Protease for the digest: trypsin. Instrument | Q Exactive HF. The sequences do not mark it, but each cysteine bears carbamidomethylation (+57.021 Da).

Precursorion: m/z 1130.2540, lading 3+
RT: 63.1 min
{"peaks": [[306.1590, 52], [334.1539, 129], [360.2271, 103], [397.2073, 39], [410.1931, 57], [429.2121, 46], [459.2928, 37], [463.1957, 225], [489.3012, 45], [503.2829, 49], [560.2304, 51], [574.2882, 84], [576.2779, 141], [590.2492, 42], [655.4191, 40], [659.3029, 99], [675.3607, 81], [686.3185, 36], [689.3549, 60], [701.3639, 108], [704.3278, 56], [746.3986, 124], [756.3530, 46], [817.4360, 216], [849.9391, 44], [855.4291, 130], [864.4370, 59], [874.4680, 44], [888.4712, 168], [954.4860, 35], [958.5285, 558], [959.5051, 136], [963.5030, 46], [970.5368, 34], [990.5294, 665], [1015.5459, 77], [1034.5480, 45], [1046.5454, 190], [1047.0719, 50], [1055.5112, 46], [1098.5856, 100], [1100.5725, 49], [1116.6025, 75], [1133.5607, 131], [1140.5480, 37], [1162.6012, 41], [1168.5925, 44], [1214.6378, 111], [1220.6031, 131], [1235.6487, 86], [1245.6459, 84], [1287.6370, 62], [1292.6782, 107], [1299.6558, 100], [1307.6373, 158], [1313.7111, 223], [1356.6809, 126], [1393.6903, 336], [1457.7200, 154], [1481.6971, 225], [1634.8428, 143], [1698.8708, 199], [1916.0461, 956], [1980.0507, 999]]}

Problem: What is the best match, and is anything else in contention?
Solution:
* FWELLQTNTYIPALGALTGHQAVEM(+15.99)VTAGLK - 0.99

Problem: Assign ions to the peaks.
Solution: y5 at 489.3012 | y8 at 864.4370 | y9 at 963.5030 | y10 at 1034.5480 | y11 at 1162.6012 | y12 at 1299.6558 | y13 at 1356.6809 | y14 at 1457.7200 | y17 at 1698.8708 | y17++ at 849.9391 | y20 at 1980.0507 | y20++ at 990.5294 | y21++ at 1047.0719 | b2 at 334.1539 | b3 at 463.1957 | b4 at 576.2779 | b5 at 689.3549 | b6 at 817.4360 | b9 at 1133.5607 | y13-CH4SO at 1292.6782 | y20-CH4SO at 1916.0461 | y20-CH4SO++ at 958.5285 | a2 at 306.1590 | int WEL at 429.2121